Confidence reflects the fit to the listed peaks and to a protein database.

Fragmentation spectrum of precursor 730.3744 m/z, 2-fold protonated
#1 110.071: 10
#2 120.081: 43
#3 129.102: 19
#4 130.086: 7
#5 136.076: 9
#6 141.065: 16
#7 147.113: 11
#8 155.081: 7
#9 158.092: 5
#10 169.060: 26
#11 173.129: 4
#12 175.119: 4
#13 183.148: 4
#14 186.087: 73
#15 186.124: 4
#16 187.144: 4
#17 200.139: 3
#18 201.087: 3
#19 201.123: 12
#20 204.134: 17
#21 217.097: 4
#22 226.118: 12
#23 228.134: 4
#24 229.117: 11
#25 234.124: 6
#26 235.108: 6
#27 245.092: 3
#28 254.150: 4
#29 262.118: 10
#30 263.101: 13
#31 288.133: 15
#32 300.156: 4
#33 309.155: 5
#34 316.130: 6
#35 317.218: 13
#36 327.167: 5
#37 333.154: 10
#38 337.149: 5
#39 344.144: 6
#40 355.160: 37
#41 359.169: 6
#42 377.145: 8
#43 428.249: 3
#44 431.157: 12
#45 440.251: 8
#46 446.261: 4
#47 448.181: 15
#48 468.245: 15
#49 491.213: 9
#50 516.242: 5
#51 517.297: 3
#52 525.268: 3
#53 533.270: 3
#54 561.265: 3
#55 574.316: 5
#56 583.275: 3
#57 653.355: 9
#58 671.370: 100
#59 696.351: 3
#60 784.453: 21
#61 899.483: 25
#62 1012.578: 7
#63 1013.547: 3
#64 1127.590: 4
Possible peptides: {"ANFDIDLPGAEIGK": 0.99}
Modifications: none; Molecular formula: C65H102N16O22; Calculated monoisotopic mass: 1458.7355 Da; Precursor mass error: -0.8 ppm; Bonds covered: 12 of 13; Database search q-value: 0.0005; Measured neutral mass: 1458.734 Da
Fragment ions: 120.081 [imm(F)], 129.102 [y1-18], 130.086 [y1-17], 147.113 [y1], 155.081 [int. PG], 158.092 [a2], 169.060 [b2-17], 186.087 [b2], 186.124 [y2-18], 201.087 [int. AE], 201.123 [int. DI-28], 204.134 [y2], 226.118 [int. PGA], 229.117 [int. DI], 234.124 [int. NF-28], 235.108 [int. FD-28], 262.118 [int. NF], 263.101 [int. FD], 300.156 [int. EIG], 316.130 [b3-17], 317.218 [y3], 333.154 [b3], 344.144 [int. DID], 355.160 [int. PGAE], 377.145 [int. NFD], 428.249 [y4-18], 431.157 [b4-17], 446.261 [y4], 448.181 [b4], 468.245 [int. PGAEI], 491.213 [int. FDID], 517.297 [y5], 525.268 [int. PGAEIG], 533.270 [a5], 561.265 [b5], 574.316 [y6], 653.355 [y7-18], 671.370 [y7], 784.453 [y8], 899.483 [y9], 1127.590 [y11]

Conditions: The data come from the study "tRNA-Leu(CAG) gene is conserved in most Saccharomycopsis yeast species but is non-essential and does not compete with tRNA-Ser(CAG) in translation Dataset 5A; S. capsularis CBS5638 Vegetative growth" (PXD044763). The biological source of the sample is Saccharomycopsis capsularis. Recorded for this sample: strain: CBS5638; material: cells; time: 3 days (vegetative growth); medium: YPD agar. Digestion was done with trypsin. Instrument used: Q Exactive. Peaks come from MaxQuant's processed lists, in which most multiply charged fragments are given as 1+.